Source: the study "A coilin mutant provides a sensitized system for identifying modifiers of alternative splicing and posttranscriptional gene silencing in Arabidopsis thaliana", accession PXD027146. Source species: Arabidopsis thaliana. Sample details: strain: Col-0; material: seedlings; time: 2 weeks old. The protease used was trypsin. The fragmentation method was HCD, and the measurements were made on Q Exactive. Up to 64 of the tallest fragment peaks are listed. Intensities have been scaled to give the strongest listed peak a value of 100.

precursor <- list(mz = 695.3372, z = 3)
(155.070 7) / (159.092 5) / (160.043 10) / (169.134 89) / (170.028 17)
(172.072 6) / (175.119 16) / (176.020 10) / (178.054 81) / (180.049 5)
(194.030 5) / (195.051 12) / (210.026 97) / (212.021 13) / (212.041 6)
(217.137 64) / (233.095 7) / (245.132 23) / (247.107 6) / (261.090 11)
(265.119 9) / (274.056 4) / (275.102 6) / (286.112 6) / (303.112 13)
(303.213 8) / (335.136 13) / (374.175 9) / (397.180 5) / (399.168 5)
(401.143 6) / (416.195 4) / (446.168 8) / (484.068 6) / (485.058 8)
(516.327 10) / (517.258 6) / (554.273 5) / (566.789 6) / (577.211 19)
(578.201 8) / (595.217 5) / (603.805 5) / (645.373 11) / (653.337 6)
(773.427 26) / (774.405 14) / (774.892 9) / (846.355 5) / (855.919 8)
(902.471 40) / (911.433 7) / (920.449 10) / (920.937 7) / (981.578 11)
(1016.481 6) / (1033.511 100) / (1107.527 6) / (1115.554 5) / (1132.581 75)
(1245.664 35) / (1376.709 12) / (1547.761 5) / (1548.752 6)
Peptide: LMEYGNMLVMEQENVKR (prob. 0.99)
Modified residues: none; Matched intensity: 51%; Cleavages seen: 13 of 16; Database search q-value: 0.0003; Observed mass: 2082.990 Da; Residues the ladder does not order: L1-M2, G5-N6, N14-V15
Fragment annotation: 172.072 [int(GN)], 175.119 [y1], 217.137 [a2], 233.095 [int(ME-CO)], 245.132 [b2], 261.090 [int(ME)], 303.112 [int(GNM)], 303.213 [y2], 335.136 [int(YGN)], 374.175 [b3], 416.195 [int(GNML)], 516.327 [y4], 517.258 [y8 2+], 566.789 [y9 2+], 645.373 [y5], 773.427 [y6], 855.919 [y14 2+], 902.471 [y7], 911.433 [y15-H2O 2+], 920.449 [y15 2+], 1016.481 [y8-NH3], 1033.511 [y8], 1115.554 [y9-NH3], 1132.581 [y9], 1245.664 [y10], 1376.709 [y11], 1547.761 [y13], 1548.752 [y13 isotope]